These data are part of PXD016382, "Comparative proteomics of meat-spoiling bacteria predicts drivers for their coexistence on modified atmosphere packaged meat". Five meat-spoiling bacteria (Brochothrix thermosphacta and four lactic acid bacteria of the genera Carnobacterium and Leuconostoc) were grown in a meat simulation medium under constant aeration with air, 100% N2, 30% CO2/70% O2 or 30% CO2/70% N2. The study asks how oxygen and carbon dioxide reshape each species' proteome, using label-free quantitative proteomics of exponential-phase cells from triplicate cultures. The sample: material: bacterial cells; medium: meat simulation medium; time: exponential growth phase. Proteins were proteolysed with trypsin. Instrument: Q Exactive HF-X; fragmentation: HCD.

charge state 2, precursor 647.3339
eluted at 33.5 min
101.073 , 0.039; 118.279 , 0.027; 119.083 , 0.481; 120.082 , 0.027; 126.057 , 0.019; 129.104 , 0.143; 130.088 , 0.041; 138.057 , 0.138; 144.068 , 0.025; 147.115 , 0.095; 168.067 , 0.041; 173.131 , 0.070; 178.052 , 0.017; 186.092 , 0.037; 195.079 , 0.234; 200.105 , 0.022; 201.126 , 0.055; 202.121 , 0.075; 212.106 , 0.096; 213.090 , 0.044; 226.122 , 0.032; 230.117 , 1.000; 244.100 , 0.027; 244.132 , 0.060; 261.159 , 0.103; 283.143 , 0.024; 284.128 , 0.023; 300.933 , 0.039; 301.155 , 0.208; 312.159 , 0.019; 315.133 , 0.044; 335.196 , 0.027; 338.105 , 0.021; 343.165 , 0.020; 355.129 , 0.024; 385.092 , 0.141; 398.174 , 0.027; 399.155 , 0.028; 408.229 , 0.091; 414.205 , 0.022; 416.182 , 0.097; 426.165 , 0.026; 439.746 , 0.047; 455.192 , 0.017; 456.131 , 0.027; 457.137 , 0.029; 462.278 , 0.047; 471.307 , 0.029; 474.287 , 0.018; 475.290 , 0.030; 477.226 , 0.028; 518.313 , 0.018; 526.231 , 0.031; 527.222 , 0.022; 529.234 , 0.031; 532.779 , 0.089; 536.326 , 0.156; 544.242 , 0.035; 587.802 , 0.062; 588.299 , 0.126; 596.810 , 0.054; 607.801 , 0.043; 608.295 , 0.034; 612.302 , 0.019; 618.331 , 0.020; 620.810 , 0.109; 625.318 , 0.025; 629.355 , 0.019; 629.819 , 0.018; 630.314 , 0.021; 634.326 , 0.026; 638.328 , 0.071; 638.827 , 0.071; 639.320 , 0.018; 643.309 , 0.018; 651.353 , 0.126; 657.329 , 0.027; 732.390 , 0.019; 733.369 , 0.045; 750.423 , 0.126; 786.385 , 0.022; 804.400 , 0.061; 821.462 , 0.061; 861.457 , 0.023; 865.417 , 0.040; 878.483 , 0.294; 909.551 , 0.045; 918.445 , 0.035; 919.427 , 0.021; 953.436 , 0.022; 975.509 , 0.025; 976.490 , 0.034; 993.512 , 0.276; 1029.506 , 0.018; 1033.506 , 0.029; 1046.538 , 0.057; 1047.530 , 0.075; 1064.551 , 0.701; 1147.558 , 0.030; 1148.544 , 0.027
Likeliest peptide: TQADGAVDKFNK (prob. 99%)
PTMs: none
Elemental formula: C55H88N16O20
Theoretical neutral mass: 1292.6361 Da
Precursor mass error: +13.3 ppm
Share of listed intensity explained: 67%
Bonds covered: 11 of 11
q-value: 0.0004
Measured neutral mass: 1292.653 Da
Cleavage: one end was not made by the enzyme
Peak identities:
- imm(Q), 101.073
- imm(F), 120.082
- y1-H2O+, 129.104
- y1-NH3+, 130.088
- y1+, 147.115
- int QA, 200.105
- a2+, 202.121
- b2-H2O+, 212.106
- b2-NH3+, 213.090
- b2+, 230.117
- y2-NH3+, 244.132
- y2+, 261.159
- b3-H2O+, 283.143
- b3-NH3+, 284.128
- b3+, 301.155
- int QAD, 315.133
- int DGAV, 343.165
- b4-H2O+, 398.174
- b4-NH3+, 399.155
- y3+, 408.229
- b4+, 416.182
- y8++, 439.746
- b5-H2O+, 455.192
- y4-H2O+, 518.313
- b6-H2O+, 526.231
- y10++, 532.779
- y4+, 536.326
- b6+, 544.242
- y11-H2O++, 587.802
- y11-NH3++, 588.299
- y11++, 596.810
- y5-NH3+, 634.326
- parent-H2O++, 638.328
- parent-H2O++ isotope, 638.827
- b7+, 643.309
- y5+, 651.353
- y6+, 750.423
- y7+, 821.462
- y8-NH3+, 861.457
- y8+, 878.483
- y9-H2O+, 975.509
- y9-NH3+, 976.490
- y9+, 993.512
- b10+, 1033.506
- y10-H2O+, 1046.538
- y10-NH3+, 1047.530
- y10+, 1064.551
- b11+, 1147.558